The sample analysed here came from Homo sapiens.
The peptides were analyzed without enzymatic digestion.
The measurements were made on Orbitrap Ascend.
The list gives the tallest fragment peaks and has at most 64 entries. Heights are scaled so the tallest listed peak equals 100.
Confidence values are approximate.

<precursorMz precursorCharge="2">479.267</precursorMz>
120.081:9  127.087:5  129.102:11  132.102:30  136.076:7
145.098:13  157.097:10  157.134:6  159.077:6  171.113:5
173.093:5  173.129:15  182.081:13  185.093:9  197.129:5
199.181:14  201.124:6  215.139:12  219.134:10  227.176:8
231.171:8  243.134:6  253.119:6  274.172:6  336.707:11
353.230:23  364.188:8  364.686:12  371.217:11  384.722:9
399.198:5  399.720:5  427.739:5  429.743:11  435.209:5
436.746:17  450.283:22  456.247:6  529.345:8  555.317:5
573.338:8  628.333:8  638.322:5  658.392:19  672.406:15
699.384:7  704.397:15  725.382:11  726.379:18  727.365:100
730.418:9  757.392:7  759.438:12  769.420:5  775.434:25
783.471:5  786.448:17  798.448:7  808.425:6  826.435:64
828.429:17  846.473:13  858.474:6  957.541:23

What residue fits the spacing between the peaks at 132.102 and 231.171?
Subtraction gives 99.069, which matches the residue mass of valine (V) (99.068).

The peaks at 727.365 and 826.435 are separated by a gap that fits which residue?
It works out to 99.070, which fits valine (V) (residue mass 99.068).

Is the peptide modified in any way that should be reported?
No modifications to list.

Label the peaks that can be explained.
132.10 y1 +I | 231.17 y2 +V | 759.44 y7 | 456.25 b4 | 555.32 b5 +V | 727.37 b7 +GD | 364.19 b7 2+ | 826.44 b8 +V | 371.22 y7-H2O 2+ | 808.43 b8-H2O | 171.11 a2

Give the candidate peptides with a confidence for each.
1. TPKEVGDVI, 99%